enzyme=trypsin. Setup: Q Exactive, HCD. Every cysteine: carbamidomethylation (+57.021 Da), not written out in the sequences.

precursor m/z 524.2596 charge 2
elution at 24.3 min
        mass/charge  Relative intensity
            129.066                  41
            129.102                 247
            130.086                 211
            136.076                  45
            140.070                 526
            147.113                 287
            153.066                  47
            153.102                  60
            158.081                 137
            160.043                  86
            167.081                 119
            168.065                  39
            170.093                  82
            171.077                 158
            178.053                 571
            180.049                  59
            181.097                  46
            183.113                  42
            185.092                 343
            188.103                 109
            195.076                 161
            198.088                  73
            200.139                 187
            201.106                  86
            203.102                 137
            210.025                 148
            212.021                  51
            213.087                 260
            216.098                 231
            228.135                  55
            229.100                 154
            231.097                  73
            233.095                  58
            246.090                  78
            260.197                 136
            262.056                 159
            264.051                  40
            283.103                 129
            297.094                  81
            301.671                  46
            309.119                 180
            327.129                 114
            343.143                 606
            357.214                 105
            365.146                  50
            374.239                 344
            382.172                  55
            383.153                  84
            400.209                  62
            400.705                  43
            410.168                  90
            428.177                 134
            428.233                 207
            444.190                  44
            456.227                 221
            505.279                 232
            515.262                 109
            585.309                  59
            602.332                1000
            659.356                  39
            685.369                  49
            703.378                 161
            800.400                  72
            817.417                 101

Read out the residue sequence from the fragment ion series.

The precursor sits at m/z 524.2596 with charge 2+, so the neutral mass is 1046.505 Da.

y series, reading in from the C-terminus, initial value water plus a proton (19.018):
y1 147.113: +128.095 = K
y2 260.197: +113.084 = L/I
y3 374.239: +114.042 = N
y4 505.279: +131.040 = M
y5 602.332: +97.053 = P
y6 703.378: +101.046 = T
y7 817.417: +114.039 = N
Final y -> MH+: 230.09 = possibly E + T, or M + V (order not shown)

Reading, N- to C-terminus: [gap 230.09]NTPMNLK (unresolved stretches are given as masses). Leu and Ile weigh the same, so both are written L.

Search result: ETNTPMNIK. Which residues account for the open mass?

230.09 = ET (calculated 230.090)
Total: 1046.507 Da calculated, 1046.505 Da from the precursor.

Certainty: near certain
Interpreted peaks: {"147.113": "y1", "260.197": "y2", "374.239": "y3", "505.279": "y4", "602.332": "y5", "301.671": "y5++", "703.378": "y6", "817.417": "y7", "231.097": "b2", "129.102": "y1-H2O", "130.086": "y1-NH3", "357.214": "y3-NH3", "585.309": "y5-NH3", "685.369": "y6-H2O", "800.400": "y7-NH3", "400.209": "y7-H2O++", "400.705": "y7-NH3++", "213.087": "b2-H2O", "327.129": "b3-H2O", "428.177": "b4-H2O", "203.102": "a2", "343.143": "int(PMN)", "444.190": "int(NTPM)", "456.227": "int(PMNI)"}